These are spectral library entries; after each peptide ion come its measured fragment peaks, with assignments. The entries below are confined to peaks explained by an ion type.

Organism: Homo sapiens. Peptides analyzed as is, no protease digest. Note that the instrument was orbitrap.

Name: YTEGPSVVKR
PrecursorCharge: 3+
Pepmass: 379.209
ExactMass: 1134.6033
mz: [84.05, 84.08, 102.06, 112.09, 127.09, 136.08, 155.08, 157.10, 159.08, 167.08, 169.06, 175.12, 185.09, 187.07, 203.10, 213.09, 231.10, 237.12, 247.11, 265.12, 286.19, 288.12, 294.70, 303.21, 362.73, 385.26, 402.28, 436.25, 477.77, 501.35, 570.37, 588.38, 685.44, 742.46, 853.49, 871.50, 972.55]
h: [3, 2, 3, 2, 4, 100, 5, 3, 2, 1, 2, 15, 4, 1, 16, 2, 8, 19, 3, 5, 2, 3, 2, 8, 3, 1, 25, 7, 2, 12, 1, 21, 43, 97, 37, 1, 16]
assignment: ["imm E-H2O", "imm K-NH3", "imm E", "imm R-NH3", "int(GP-CO)", "imm Y", "int(GP)", "int(PS-CO)", "int(EG-CO)", "int(PS-H2O)", "int(EG-H2O)", "y1+", "int(PS)", "int(EG)", "int(TE-CO)", "int(TE-H2O)", "int(TE)", "a2+", "b2-H2O+", "b2+", "y2-NH3+", "int(TEG)", "y5++", "y2+", "y7-H2O++", "y3-NH3+", "y3+", "y8++", "y9-H2O++", "y4+", "y5-H2O+", "y5+", "y6+", "y7+", "y8-H2O+", "y8+", "y9+"]
ID confidence: 0.99

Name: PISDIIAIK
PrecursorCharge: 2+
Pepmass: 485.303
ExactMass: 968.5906
mz: [70.07, 84.08, 86.10, 129.10, 130.09, 147.11, 157.13, 173.13, 183.15, 185.13, 201.12, 211.14, 227.18, 229.12, 260.20, 298.18, 298.21, 316.15, 331.23, 429.24, 444.32, 498.29, 526.29, 557.40, 639.37, 672.43, 710.41, 759.46, 872.54]
h: [100, 7, 42, 10, 8, 18, 4, 4, 98, 3, 3, 17, 1, 2, 9, 3, 3, 14, 16, 13, 6, 4, 9, 7, 4, 4, 4, 66, 16]
assignment: ["imm P", "imm K-NH3", "imm L/I", "y1-H2O+", "y1-NH3+", "y1+", "int(IA-CO)", "int(IS-CO)", "a2+", "int(IA)", "int(IS)", "b2+", "int(II)", "int(DI)", "y2+", "b3+", "int(IIA)", "int(ISD)", "y3+", "int(ISDI)", "y4+", "a5+", "b5+", "y5+", "b6+", "y6+", "b7+", "y7+", "y8+"]
ID confidence: 0.99